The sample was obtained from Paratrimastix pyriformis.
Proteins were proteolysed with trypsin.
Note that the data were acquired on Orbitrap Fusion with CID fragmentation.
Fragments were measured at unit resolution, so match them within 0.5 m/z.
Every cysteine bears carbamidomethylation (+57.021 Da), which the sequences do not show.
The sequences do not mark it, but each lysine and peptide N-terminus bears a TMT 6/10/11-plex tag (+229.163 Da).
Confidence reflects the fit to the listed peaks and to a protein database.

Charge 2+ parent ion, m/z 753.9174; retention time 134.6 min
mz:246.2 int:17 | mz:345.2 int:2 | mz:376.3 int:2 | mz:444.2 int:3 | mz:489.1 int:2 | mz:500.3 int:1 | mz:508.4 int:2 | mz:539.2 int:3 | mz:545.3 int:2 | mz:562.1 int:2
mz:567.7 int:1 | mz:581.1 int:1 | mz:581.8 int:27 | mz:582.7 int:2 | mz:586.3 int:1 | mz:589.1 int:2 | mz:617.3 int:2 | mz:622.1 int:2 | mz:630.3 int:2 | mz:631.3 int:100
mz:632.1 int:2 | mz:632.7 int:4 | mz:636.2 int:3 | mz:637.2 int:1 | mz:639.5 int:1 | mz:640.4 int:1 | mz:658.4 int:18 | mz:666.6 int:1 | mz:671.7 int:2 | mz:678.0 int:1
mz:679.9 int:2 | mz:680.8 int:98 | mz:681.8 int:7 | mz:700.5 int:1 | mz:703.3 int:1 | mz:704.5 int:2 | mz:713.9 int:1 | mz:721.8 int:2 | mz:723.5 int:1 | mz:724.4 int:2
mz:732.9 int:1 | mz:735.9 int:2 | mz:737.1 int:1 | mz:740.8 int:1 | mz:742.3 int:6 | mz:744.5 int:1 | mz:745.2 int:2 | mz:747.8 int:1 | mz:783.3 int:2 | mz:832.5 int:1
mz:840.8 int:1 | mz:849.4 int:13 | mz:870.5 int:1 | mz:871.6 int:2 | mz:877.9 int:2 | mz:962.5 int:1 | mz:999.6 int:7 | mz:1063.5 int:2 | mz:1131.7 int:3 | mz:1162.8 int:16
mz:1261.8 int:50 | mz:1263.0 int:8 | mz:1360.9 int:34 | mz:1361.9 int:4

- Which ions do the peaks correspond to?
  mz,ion
246.2,y2
345.2,y3
849.4,y7
444.2,b2
658.4,b4
999.6,b7
1162.8,b8
1261.8,b9
1360.9,b10
630.3,a4
745.2,precursor-H2O++
1263.0,b9 M+1
1361.9,b10 M+1

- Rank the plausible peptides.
  TITLPDEYVVQ (confidence 99%)

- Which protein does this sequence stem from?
  Pre-mRNA-processing factor 19 (PAPYR_1961, A0ABQ8UQH0), residues 389 to 399.

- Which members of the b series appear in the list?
  b2, b4, b7, b8, b9 and b10.

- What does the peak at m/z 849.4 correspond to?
  m/z 849.4, ion y7, the last 7 residues (PDEYVVQ), charge 1+.

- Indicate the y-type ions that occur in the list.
  y2, y3 and y7.